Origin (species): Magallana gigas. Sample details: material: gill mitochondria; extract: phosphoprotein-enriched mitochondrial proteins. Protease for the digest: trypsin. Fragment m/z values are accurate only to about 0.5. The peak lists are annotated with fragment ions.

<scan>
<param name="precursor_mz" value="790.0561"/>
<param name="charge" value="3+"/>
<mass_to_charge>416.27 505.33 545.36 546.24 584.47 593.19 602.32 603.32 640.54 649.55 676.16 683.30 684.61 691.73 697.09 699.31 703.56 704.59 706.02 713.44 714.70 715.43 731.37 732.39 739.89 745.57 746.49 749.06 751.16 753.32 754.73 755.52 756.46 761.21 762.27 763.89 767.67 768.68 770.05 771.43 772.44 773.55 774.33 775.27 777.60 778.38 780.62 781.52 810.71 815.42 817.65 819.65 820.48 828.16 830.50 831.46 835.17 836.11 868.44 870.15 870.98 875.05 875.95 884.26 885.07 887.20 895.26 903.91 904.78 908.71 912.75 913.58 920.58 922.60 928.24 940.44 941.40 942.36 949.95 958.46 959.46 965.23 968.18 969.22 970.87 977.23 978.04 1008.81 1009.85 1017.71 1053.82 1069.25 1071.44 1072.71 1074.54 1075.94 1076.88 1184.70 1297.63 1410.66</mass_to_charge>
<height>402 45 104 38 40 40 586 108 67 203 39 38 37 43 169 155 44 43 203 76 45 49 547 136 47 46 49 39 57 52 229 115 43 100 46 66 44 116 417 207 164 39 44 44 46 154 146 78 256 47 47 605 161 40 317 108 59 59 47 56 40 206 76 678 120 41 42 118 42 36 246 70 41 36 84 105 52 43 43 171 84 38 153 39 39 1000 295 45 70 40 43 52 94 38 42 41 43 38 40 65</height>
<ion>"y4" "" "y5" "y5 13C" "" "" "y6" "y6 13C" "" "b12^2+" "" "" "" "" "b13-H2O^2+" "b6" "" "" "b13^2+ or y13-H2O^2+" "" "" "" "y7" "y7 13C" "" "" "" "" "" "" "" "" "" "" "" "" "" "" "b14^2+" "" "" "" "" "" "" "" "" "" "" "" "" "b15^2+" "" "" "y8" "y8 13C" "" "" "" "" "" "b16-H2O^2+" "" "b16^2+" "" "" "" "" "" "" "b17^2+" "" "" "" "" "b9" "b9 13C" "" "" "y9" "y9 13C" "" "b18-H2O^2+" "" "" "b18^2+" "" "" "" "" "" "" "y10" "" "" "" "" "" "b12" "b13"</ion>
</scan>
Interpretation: FADDHLPGSPFLLQVEGEPSGR
Assignment confidence: 0.99
Monoisotopic mass: 2367.1495 Da; Mass error: -1.3 ppm; Explained intensity: 58%; Bonds covered: 9 of 21; Measured neutral mass: 2367.146 Da; Order taken from the database: F1-L6, P7-S9, P10-L12, P19-R22